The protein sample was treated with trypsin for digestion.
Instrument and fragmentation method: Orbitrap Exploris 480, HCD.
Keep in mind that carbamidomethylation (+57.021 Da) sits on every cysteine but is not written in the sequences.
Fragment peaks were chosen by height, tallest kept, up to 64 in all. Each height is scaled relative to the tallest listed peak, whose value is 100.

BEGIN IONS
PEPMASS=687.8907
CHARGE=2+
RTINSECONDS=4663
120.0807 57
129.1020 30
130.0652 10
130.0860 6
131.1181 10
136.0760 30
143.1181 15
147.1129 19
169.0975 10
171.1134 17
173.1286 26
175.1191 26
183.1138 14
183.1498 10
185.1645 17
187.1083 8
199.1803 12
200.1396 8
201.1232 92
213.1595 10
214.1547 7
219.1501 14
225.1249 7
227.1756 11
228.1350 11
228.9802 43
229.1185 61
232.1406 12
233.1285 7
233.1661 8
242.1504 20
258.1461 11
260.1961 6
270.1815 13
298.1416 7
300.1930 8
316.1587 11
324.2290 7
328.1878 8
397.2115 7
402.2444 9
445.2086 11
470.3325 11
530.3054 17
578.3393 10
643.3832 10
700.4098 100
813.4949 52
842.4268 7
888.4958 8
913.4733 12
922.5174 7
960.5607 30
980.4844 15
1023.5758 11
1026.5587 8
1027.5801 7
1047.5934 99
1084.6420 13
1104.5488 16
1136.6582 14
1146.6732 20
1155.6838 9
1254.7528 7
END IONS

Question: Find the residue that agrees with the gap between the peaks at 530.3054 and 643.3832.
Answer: Peak-to-peak difference 113.0778; matches leucine or isoleucine (L/I), residue mass 113.0841.

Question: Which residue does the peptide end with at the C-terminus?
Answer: R, arginine.

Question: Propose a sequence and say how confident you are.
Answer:
* N(+0.98)LVSFLGIQNIR, 95%

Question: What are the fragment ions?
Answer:
175.1191  y1
402.2444  y3
530.3054  y4
643.3832  y5
700.4098  y6
813.4949  y7
960.5607  y8
1047.5934  y9
1146.6732  y10
229.1185  b2
328.1878  b3
397.2115  b4-H2O
201.1232  a2
300.1930  a3
143.1181  LG-CO internal
169.0975  VS-H2O internal
171.1134  LG internal
185.1645  LV-CO internal
187.1083  VS internal
200.1396  NI-CO internal
213.1595  LV internal
214.1547  IQ-CO internal
228.1350  NI internal
242.1504  IQ internal
120.0807  Imm-F

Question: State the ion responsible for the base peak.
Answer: The m/z 700.4098 peak is y6, meaning the last 6 residues (GIQNIR), charge 1+.

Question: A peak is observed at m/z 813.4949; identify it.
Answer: The ion y7 gives the peak at m/z 813.4949; it corresponds to the last 7 residues (LGIQNIR), charge 1+.

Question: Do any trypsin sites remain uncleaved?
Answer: No missed sites.

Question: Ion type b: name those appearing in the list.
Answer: b2 and b3.